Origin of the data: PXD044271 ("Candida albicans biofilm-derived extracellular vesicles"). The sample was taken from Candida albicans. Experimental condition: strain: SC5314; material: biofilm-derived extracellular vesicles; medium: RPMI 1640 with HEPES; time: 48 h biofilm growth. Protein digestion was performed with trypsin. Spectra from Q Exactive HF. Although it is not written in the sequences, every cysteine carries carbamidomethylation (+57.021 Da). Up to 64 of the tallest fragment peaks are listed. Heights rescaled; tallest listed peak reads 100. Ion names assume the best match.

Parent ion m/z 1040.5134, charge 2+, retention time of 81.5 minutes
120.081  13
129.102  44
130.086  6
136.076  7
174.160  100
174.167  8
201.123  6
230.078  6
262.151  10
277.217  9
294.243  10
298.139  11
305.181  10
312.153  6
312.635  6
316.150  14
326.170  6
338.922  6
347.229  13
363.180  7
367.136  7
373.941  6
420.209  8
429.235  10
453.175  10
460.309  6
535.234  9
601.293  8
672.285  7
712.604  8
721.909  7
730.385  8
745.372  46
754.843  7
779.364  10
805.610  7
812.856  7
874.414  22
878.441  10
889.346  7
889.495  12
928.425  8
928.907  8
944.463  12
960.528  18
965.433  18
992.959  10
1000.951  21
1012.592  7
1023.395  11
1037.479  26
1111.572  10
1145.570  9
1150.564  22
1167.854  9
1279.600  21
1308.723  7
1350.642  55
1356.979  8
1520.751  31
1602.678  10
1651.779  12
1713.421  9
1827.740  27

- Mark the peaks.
  - y12, 1350.642
- y7, 745.372
- y1-H2O, 129.102
- y14, 1520.751
- y9, 1037.479
- y8, 874.414
- y10, 1150.564
- y11, 1279.600
- b3, 316.150
- y15, 1651.779
- b3-H2O, 298.139
- b4, 429.235
- y3, 305.181
- y5, 535.234
- y4, 420.209
- b7, 730.385
- Y immonium, 136.076
- internal PID, 326.170
- y1-NH3, 130.086

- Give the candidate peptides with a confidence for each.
  VDTLMGIAELYEPIDDGTK 99%